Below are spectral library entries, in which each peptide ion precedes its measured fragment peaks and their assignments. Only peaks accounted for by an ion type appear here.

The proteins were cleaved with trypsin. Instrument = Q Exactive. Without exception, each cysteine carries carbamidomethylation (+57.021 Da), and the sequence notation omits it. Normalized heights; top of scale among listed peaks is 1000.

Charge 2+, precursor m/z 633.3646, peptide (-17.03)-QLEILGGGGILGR
102.055/124 imm. E
175.119/52 y1
197.128/172 a2
225.124/184 b2
232.140/69 y2
243.134/55 internal-LE
354.166/323 b3
439.255/216 a4
467.250/300 b4
629.373/190 y7
686.395/1000 y8
799.479/438 y9
Est. probability: 99%

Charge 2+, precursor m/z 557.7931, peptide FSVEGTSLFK
84.045/45 imm. E-H2O
84.081/102 imm. K-NH3
86.097/812 imm. L/I
102.055/27 imm. E
120.081/1000 imm. F
129.102/172 y1-H2O
130.086/63 y1-NH3
147.113/162 y1
159.113/70 internal-SV-CO
173.129/23 internal-SL-CO
183.113/15 internal-SL-H2O
187.108/26 internal-SV
201.123/71 internal-SL
207.113/205 a2
217.097/74 b2-H2O
229.118/57 internal-VE
235.107/144 b2
294.181/98 y2
316.165/56 b3-H2O
407.265/18 y3
494.296/17 y4
652.366/156 y6
763.398/21 y7-H2O
781.408/142 y7
880.476/57 y8
967.510/82 y9
Est. probability: 99%